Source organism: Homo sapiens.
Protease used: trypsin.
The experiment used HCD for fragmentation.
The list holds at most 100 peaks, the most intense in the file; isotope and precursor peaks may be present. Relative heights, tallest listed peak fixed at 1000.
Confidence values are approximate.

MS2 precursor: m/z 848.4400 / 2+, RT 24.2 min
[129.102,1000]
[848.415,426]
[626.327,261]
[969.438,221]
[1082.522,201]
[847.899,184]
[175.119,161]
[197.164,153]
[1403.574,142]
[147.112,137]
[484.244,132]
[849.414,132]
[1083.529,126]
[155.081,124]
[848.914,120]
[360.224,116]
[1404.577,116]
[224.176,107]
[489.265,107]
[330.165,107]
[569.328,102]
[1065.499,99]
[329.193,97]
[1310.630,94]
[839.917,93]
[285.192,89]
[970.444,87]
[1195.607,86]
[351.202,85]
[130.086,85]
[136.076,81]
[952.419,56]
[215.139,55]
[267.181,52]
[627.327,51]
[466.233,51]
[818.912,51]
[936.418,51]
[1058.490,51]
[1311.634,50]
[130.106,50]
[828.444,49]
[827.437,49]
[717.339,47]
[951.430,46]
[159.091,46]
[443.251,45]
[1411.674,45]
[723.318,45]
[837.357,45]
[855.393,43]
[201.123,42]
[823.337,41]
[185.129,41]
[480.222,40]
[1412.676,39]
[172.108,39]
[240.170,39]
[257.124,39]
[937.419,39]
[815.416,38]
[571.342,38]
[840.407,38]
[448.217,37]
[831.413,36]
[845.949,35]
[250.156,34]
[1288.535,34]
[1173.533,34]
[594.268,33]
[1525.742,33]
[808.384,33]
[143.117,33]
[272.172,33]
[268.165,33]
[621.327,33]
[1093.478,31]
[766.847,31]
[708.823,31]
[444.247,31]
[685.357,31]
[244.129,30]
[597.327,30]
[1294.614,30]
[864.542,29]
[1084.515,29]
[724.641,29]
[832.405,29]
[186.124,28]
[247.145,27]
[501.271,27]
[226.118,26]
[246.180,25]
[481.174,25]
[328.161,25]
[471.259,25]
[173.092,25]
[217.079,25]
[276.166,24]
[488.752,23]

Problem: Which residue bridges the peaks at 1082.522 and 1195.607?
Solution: A difference of 113.085 is observed; it matches leucine or isoleucine (L/I), residue mass 113.084.

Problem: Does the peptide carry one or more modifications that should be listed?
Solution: Yes. Reportable: carbamylation on the N-terminus.

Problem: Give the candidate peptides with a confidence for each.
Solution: [Carbamyl]-KLTDIINNDHENVK 99%

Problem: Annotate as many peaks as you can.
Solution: 147.112: y1; 246.180: y2; 360.224: y3; 489.265: y4; 626.327: y5; 855.393: y7; 969.438: y8; 1082.522: y9; 1195.607: y10; 1310.630: y11; 1411.674: y12; 172.108: b1; 285.192: b2; 501.271: b4; 129.102: y1-H2O; 130.086: y1-NH3; 471.259: y4-H2O; 951.430: y8-H2O; 952.419: y8-NH3; 1065.499: y9-NH3; 267.181: b2-H2O; 268.165: b2-NH3; 484.244: b4-NH3; 597.327: b5-NH3; 717.339: b12-NH3^2+; 839.917: precursor-NH3^2+; 330.165: LTD internal; 443.251: LTDI internal; 480.222: HENV internal; 130.106: y1-H2O 13C; 627.327: y5 13C; 970.444: y8 13C; 1083.529: y9 13C; 1311.634: y11 13C; 1412.676: y12 13C